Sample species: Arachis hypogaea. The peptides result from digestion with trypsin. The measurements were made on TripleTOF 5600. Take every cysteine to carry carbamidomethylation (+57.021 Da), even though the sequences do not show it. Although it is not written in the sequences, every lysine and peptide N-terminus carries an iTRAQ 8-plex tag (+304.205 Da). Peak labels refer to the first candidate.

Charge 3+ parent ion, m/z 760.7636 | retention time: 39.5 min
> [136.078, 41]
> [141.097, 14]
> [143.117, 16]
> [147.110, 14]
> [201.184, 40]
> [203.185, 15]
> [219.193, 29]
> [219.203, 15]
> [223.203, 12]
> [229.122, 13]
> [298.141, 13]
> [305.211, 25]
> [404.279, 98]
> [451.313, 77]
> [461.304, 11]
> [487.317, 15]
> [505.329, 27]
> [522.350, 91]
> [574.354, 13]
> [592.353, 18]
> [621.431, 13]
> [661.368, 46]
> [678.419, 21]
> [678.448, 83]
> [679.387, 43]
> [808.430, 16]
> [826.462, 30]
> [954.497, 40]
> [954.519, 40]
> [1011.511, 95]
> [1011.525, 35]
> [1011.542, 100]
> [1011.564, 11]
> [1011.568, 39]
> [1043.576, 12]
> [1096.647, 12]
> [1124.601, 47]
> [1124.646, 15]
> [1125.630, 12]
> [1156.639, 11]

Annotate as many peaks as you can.
imm Y 136.08, whole tag 305.21, b1 404.28, y1 451.31, b2-H2O 487.32, b2 505.33, y2 522.35, b3-H2O 574.35, b3 592.35, y3 621.43, y4 678.45, b4 679.39, b5 826.46, b6 954.52, b7 1011.54, y7 1043.58, b8 1124.65, y8 1156.64

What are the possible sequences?
VTSSFQGIIDSYGVAK
P(correct): 0.99

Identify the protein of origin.
V-type proton ATPase subunit a (Ahy_B03g068060, A0A445A8H3), residues 393 to 408.